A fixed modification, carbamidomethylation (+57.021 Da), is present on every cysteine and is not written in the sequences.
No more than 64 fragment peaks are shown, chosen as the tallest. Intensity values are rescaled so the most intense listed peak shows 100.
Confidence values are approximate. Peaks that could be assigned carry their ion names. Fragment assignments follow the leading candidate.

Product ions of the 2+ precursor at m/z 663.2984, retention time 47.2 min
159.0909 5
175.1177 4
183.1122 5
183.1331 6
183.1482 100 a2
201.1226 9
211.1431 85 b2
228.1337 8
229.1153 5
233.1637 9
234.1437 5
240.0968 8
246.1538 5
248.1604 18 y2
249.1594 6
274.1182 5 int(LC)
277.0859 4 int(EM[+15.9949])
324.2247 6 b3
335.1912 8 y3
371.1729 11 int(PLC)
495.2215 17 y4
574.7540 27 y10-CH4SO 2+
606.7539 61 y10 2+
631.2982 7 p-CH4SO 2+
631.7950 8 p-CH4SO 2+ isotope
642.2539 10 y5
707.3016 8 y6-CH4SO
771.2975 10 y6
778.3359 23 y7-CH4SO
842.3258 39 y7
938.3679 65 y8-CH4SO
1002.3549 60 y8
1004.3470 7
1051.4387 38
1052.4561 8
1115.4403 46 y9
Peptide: LPLCAEM[+15.9949]CSTK
Posterior probability: 99%
Molecular formula: C53H92N14O19S3; Precursor error: -0.2 ppm; Bond coverage: 9 of 10; Observed mass: 1324.582 Da; Stretches of unproven order: T10-K11

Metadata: Cleaved with trypsin. The instrument used was Q Exactive.